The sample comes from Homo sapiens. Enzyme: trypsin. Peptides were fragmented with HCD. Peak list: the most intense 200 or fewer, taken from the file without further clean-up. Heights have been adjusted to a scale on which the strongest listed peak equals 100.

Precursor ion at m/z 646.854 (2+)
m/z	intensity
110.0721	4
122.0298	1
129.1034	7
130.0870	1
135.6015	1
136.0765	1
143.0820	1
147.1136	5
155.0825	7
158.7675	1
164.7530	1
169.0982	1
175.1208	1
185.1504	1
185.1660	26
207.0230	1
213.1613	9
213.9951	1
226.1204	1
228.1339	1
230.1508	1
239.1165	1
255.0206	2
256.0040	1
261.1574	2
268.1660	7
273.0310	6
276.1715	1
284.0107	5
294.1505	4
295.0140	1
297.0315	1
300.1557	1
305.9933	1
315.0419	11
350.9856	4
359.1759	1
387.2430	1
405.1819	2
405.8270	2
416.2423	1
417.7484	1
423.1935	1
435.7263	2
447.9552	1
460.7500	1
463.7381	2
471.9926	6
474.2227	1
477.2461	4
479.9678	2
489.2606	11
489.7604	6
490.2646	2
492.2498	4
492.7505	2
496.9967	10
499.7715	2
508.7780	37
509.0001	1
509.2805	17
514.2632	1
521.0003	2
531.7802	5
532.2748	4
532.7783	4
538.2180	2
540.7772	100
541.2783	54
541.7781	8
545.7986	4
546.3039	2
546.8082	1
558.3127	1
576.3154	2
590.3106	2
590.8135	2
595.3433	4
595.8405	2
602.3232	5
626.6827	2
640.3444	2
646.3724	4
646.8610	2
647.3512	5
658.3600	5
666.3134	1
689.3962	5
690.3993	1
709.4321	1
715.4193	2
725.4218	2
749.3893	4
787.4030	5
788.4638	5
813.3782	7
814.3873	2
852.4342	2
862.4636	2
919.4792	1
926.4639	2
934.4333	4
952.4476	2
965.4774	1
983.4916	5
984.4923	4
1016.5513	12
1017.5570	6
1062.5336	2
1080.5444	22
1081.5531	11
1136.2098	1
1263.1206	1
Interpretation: LVPGLFKDEM[Oxidation]K
Confidence: 99%
Competing matches: none close
Modifications: oxidation on M10
Elemental formula: C59H97N13O17S
Calculated monoisotopic mass: 1291.6846 Da
Backbone bonds with an ion: 10 of 10
Observed mass: 1291.693 Da
Residues whose order the peaks leave open: none
Matched peaks: 129.10 -> y1-H2O; 130.09 -> y1-NH3; 147.11 -> y1; 155.08 -> PG internal; 185.17 -> a2; 213.16 -> b2; 230.15 -> y2-CH4SO; 268.17 -> PGL internal; 276.17 -> FK internal; 294.15 -> y2; 405.18 -> y3-H2O; 423.19 -> y3; 463.74 -> y7^2; 474.22 -> y4-CH4SO; 492.25 -> y8^2; 492.75 -> y8^2 iso1; 508.78 -> y9-CH4SO^2; 509.28 -> y9-CH4SO^2 iso1; 538.22 -> y4; 540.78 -> y9^2; 541.28 -> y9^2 iso1; 541.78 -> y9^2 iso2; 558.31 -> y10-CH4SO^2; 590.31 -> y10^2; 590.81 -> y10^2 iso1; 658.36 -> PGLFKD internal; 666.31 -> y5; 749.39 -> y6-CH4SO; 813.38 -> y6; 814.39 -> y6 iso1; 926.46 -> y7; 965.48 -> y8-H2O; 983.49 -> y8; 984.49 -> y8 iso1; 1016.55 -> y9-CH4SO; 1017.56 -> y9-CH4SO iso1; 1062.53 -> y9-H2O; 1080.54 -> y9; 1081.55 -> y9 iso1